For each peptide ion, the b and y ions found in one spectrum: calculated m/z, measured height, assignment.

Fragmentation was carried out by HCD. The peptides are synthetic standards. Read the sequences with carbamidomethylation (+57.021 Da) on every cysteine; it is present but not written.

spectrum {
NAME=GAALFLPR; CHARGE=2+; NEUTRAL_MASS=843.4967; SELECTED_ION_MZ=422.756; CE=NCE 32
(129.066 23) <b2>
(175.119 10) <y1>
(200.103 36) <b3>
(272.172 20) <y2>
(313.187 2) <b4>
(385.256 25) <y3>
(532.324 100) <y4>
(645.408 28) <y5>
(716.445 19) <y6>
}

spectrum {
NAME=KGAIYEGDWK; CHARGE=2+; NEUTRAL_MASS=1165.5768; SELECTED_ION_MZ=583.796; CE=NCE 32
(147.113 35) <y1>
(186.124 6) <b2>
(257.161 9) <b3>
(333.192 100) <y2>
(370.245 19) <b4>
(448.219 5) <y3>
(505.241 18) <y4>
(533.308 9) <b5>
(634.283 13) <y5>
(662.351 9) <b6>
(719.372 3) <b7>
(797.346 36) <y6>
(834.399 74) <b8>
(910.430 14) <y7>
(981.468 15) <y8>
(1020.479 11) <b9>
(1038.489 53) <y9>
}

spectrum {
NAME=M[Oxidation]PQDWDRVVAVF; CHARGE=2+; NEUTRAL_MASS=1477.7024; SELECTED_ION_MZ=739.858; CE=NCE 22
(166.086 7) <y1>
(245.095 2) <b2>
(265.155 14) <y2>
(336.192 5) <y3>
(373.154 2) <b3>
(435.260 2) <y4>
(473.198 1) <b7^2>
(488.181 3) <b4>
(522.732 8) <b8^2>
(572.266 25) <b9^2>
(607.785 100) <b10^2>
(617.814 2) <y10^2>
(657.319 83) <b11^2>
(666.341 3) <y11^2>
(690.430 1) <y6>
(789.287 1) <b6>
(805.457 2) <y7>
(991.536 3) <y8>
(1044.457 5) <b8>
(1106.563 5) <y9>
(1143.525 13) <b9>
(1214.562 17) <b10>
(1234.621 3) <y10>
(1313.631 2) <b11>
(1331.674 1) <y11>
}

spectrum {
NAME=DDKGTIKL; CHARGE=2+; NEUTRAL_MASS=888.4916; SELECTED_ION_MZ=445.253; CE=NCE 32
(132.102 80) <y1>
(231.061 17) <b2>
(260.197 100) <y2>
(330.226 35) <y6^2>
(359.156 17) <b3>
(373.281 11) <y3>
(387.740 44) <y7^2>
(416.178 21) <b4>
(474.329 8) <y4>
(517.225 73) <b5>
(531.350 60) <y5>
(630.309 64) <b6>
(659.445 23) <y6>
(758.404 14) <b7>
(774.472 4) <y7>
}

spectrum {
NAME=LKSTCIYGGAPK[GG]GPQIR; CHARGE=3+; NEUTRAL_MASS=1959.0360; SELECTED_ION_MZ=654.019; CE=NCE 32
(175.119 6) <y1>
(242.186 4) <b2>
(257.161 1) <y4^2>
(288.203 2) <y2>
(329.218 2) <b3>
(406.741 2) <y6^2>
(455.267 100) <y7^2>
(490.785 3) <y8^2>
(513.314 10) <y4>
(547.807 2) <y10^2>
(570.336 40) <y5>
(590.297 4) <b5>
(629.339 1) <y11^2>
(703.381 5) <b6>
(812.474 15) <y6>
(859.936 2) <y15^2>
(866.444 3) <b7>
(909.526 47) <y7>
(923.466 1) <b8>
(923.983 2) <y16^2>
(980.487 7) <b9>
(1037.585 6) <y9>
(1051.524 14) <b10>
(1094.607 16) <y10>
(1257.670 11) <y11>
(1370.754 2) <y12>
}

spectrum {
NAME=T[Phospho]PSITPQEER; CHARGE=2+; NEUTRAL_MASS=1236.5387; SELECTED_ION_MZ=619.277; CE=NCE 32
(175.119 11) <y1>
(279.074 7) <b2>
(304.162 16) <y2>
(329.661 12) <y5^2>
(380.185 6) <y6^2>
(433.204 7) <y3>
(528.770 12) <y9^2>
(658.315 100) <y5>
(759.363 91) <y6>
(872.447 53) <y7>
(959.479 29) <y8>
(1056.532 14) <y9>
}